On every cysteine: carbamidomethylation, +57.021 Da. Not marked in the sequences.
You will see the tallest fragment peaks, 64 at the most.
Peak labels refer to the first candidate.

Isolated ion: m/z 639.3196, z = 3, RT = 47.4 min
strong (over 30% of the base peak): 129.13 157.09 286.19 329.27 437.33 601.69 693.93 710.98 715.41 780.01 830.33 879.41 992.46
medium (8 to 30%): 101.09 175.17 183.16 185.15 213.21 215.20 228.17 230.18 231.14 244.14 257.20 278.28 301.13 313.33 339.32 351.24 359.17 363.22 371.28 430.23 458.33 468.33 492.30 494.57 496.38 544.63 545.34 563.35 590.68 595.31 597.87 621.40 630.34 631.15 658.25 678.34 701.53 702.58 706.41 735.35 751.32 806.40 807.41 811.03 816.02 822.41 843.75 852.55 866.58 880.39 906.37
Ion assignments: 175.17 = y1+, 371.28 = y3+, 701.53 = y6+, 437.33 = y8++, 545.34 = y10++, 601.69 = y11++, 693.93 = y13++, 751.32 = y14++, 780.01 = y15++, 830.33 = y16++, 129.13 = b2+, 257.20 = b3+, 157.09 = y1-H2O+, 101.09 = a2+
Shortlist:
#1 AGQTGDALLTN[Deamidated]GDSSRPVR (prob. 0.95)
Molecular formula: C77H130N26O31
Calculated mass: 1914.9395 Da
Mass error: -1.3 ppm
Intensity explained: 33%
Bond coverage: 11 of 18
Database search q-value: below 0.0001
Measured neutral mass: 1914.937 Da

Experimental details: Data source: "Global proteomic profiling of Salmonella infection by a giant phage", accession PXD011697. Experimental condition: organism: Salmonella enterica serovar Typhimurium; material: cells; medium: M9CA medium with glucose. Digestion: trypsin. Instrument | Orbitrap Fusion Lumos. Fragments were measured at unit resolution, so match them within 0.5 m/z.